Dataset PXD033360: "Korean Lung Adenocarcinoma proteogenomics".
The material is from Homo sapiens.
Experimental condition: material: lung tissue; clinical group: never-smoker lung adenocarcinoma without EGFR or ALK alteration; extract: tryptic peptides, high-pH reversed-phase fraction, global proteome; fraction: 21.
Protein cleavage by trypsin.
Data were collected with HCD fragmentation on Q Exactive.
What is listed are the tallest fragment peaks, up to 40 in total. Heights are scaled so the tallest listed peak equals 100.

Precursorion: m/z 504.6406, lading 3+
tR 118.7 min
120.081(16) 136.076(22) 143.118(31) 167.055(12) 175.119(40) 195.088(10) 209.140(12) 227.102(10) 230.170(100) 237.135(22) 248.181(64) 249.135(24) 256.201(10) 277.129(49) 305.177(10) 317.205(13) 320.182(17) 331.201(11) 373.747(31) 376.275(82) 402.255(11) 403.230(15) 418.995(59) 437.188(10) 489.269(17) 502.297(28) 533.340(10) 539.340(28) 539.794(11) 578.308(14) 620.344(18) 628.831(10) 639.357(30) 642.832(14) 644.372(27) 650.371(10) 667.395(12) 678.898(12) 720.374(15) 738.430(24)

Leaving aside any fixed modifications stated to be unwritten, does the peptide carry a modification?
Yes, it bears a TMT 6/10/11-plex tag on the N-terminus and a TMT 6/10/11-plex tag on K8.

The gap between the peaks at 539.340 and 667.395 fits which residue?
Gap of 128.055 observed, consistent with residue mass 128.059 for glutamine (Q).

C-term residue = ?
K, that is, lysine.

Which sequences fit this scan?
* [TMT6plex]-RFQIAQYK[TMT6plex]	0.99

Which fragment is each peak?
tag ion = 230.170, y1 = 376.275, y2 = 539.340, b3-NH3 = 644.372, y4 = 738.430, Imm-Y = 136.076, Imm-F = 120.081, y3 = 667.395, b3^2 = 331.201, y3-NH3 = 650.371, b2 = 533.340

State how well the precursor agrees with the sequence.
The theoretical m/z is 504.6415, which gives an error of -1.7 ppm.

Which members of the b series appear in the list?
b2 and b3.